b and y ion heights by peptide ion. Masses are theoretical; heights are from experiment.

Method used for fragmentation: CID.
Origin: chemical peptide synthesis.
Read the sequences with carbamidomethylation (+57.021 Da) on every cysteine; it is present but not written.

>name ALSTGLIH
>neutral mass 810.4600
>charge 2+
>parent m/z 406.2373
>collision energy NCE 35
Product m/z	I	Ion
185.13	33	b2
272.16	7	b3
314.18	4	y6++
370.72	2	y7++
373.21	2	b4
439.27	11	y4
540.31	9	y5
543.31	2	b6
627.35	100	y6

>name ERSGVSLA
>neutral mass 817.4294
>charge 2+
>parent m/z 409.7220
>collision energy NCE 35
Product m/z	I	Ion
203.14	12	y2
286.15	4	b2
290.17	13	y3
308.66	1	b6++
345.20	1	y7++
365.20	100	b7++
373.18	2	b3
389.24	1	y4
529.27	17	b5
533.29	4	y6
616.30	16	b6
729.39	21	b7

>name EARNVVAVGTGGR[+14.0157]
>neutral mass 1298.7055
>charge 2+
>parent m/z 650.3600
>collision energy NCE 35
Product m/z	I	Ion
303.18	1	y3
357.19	3	b3
404.23	1	y4
461.25	9	y5
471.23	2	b4
550.32	3	y11++
560.32	5	y6
570.30	2	b5
585.84	100	y12++
631.35	12	y7
669.37	3	b6
730.42	11	y8
740.40	4	b7
829.49	6	y9
839.47	7	b8
896.49	2	b9
943.53	11	y10
997.54	1	b10
1054.56	1	b11
1111.59	7	b12

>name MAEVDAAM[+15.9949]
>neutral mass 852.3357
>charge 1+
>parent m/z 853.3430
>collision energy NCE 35
Product m/z	I	Ion
308.13	3	y3
332.13	4	b3
423.15	16	y4
431.20	4	b4
522.22	14	y5
546.22	18	b5
617.26	45	b6
651.27	9	y6
688.30	100	b7

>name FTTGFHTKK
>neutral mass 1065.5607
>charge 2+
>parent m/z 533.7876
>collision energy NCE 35
Product m/z	I	Ion
249.12	22	b2
257.16	6	y4++
275.21	12	y2
330.70	2	y5++
350.17	2	b3
359.21	4	y6++
376.26	20	y3
407.19	11	b4
409.73	90	y7++
460.73	40	b8++
513.31	24	y4
554.26	3	b5
660.38	14	y5
691.32	17	b6
717.40	48	y6
792.37	14	b7
818.45	100	y7
919.50	11	y8
920.46	39	b8

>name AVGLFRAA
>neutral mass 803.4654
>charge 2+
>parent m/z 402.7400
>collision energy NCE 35
Product m/z	I	Ion
161.09	1	y2
171.11	29	b2
228.13	5	b3
317.19	5	y3
317.69	4	y6++
341.22	25	b4
358.22	5	b7++
367.22	3	y7++
464.26	49	y4
488.29	3	b5
577.35	4	y5
634.37	100	y6
644.39	3	b6
715.42	2	b7

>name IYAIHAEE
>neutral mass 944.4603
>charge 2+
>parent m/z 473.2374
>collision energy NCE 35
Product m/z	I	Ion
148.06	5	y1
243.10	2	y4++
277.10	34	y2
348.14	9	y3
399.71	8	b7++
416.70	6	y7++
461.28	4	b4
485.20	6	y4
598.28	11	y5
669.32	100	y6
798.41	14	b7
832.38	12	y7

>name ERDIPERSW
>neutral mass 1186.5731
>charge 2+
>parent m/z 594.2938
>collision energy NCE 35
Product m/z	I	Ion
205.10	2	y1
286.15	5	b2
292.13	3	y2
306.16	1	b5++
337.67	2	y5++
370.68	1	b6++
394.21	2	y6++
401.18	32	b3
448.23	35	y3
451.72	4	y7++
492.25	35	b8++
514.26	14	b4
529.77	100	y8++
577.27	22	y4
611.31	5	b5
674.33	32	y5
740.36	12	b6
787.41	38	y6
902.44	12	y7